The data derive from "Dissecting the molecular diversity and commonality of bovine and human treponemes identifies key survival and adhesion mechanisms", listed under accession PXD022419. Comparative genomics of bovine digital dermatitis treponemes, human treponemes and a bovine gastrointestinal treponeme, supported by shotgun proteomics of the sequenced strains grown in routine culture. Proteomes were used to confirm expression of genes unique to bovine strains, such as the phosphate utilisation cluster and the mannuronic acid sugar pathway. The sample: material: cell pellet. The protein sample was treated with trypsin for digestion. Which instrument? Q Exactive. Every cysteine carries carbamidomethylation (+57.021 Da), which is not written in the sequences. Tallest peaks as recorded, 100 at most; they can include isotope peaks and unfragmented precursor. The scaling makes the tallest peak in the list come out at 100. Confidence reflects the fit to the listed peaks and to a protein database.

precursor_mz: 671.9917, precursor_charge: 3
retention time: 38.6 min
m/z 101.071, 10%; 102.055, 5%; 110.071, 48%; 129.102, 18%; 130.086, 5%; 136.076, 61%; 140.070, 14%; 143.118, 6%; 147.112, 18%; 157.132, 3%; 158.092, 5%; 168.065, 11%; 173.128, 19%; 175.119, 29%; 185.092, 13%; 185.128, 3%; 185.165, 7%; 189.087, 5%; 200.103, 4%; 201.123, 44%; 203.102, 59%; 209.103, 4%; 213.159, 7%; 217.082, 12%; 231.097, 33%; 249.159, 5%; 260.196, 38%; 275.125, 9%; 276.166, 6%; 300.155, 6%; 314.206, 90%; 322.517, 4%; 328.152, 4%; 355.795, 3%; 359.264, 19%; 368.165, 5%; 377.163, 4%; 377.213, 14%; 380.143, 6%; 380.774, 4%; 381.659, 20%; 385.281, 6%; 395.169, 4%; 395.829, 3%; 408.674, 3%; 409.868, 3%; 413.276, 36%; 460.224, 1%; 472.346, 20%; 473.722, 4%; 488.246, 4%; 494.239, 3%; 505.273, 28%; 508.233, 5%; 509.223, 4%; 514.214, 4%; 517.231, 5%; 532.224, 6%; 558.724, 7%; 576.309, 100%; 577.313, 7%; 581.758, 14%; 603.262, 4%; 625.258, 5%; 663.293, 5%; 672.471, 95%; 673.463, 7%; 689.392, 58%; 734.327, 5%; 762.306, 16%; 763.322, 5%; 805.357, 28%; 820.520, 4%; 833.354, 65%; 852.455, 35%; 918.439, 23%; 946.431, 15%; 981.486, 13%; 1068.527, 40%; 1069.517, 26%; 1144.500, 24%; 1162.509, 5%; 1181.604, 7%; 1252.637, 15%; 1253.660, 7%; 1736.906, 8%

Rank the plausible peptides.
TEEQHHAISEYLAQTTR
Estimated confidence: 0.99
Other candidates: none

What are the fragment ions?
101.071,Q immonium
102.055,E immonium
110.071,H immonium
136.076,Y immonium
157.132,internal AI-CO
158.092,y1-NH3
173.128,internal IS-CO
175.119,y1
185.128,internal AI
189.087,internal SE-CO
200.103,internal AQ
201.123,internal IS
203.102,a2
209.103,internal HA
217.082,internal SE
231.097,b2
275.125,internal HH
276.166,y2
377.213,y3
380.143,internal SEY
381.659,b6++
395.169,internal EQH
408.674,b7-NH3++
473.722,b8++
488.246,y4-NH3
505.273,y4
508.233,b9-H2O++
517.231,b9++
532.224,internal EQHH
576.309,y5
577.313,y5 13C
581.758,b10++
625.258,b5
663.293,b11++
689.392,y6
762.306,b6
805.357,a7
833.354,b7
852.455,y7
918.439,a8
946.431,b8
981.486,y8
1068.527,y9
1144.500,b10-H2O
1162.509,b10
1181.604,y10
1252.637,y11

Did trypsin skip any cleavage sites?
None.